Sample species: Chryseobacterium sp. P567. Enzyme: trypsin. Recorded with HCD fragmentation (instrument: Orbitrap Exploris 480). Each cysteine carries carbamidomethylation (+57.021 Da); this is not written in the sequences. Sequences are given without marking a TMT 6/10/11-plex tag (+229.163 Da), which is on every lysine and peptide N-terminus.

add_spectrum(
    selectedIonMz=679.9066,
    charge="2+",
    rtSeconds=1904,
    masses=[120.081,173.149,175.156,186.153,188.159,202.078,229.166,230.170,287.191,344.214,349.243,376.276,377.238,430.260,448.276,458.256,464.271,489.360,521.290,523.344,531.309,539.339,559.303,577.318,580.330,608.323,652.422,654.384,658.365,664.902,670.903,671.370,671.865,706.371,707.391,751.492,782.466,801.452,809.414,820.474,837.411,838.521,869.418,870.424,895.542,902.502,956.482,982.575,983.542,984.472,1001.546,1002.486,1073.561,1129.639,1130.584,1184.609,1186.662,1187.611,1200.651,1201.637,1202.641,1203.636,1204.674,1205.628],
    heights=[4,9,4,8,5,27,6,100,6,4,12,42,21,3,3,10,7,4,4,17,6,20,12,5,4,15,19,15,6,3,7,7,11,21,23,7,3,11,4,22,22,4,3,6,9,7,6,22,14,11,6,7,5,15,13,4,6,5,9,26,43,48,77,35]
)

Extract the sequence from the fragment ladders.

Precursor: m/z 679.9066; charge: 2+; neutral mass: 1357.799 Da.

The y series goes from the C-terminus, and its starting value is water plus a proton (19.018):
y1 376.276: +357.258 = K(+229.16)
y2 539.339: +163.063 = Y
y3 652.422: +113.083 = L/I
y4 751.492: +99.070 = V
y5 838.521: +87.029 = S
y6 895.542: +57.021 = G
y7 982.575: +87.033 = S
Step from the final y ion to the whole peptide (MH+): 376.23 = F with the terminal +229.16

b-ion series, N-terminus onward, starting at 1.007 (a proton):
b1 377.238: +376.231 = F with the terminal +229.16
b2 464.271: +87.033 = S
b3 521.290: +57.019 = G
b4 608.323: +87.033 = S
b5 707.391: +99.068 = V
b6 820.474: +113.083 = L/I
b7 983.542: +163.068 = Y
Beyond the last b ion, up to the whole peptide (MH+, less water): 357.25 = K(+229.16)

This spectrum was matched to FSGSVLYK, which has a computed mass of 1357.801 Da. Telling L from I takes more than these masses.

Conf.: 99%
Annotated peaks:
  376.28 y1 +K
  539.34 y2 +Y
  652.42 y3 +L
  751.49 y4 +V
  838.52 y5 +S
  895.54 y6 +G
  448.28 y6²⁺
  982.58 y7 +S
  377.24 b1 +F
  464.27 b2 +S
  521.29 b3 +G
  608.32 b4 +S
  707.39 b5 +V
  820.47 b6 +L
  983.54 b7 +Y
  349.24 a1
  580.33 a4
  670.90 p-H2O²⁺
  120.08 F immonium
  230.17 whole tag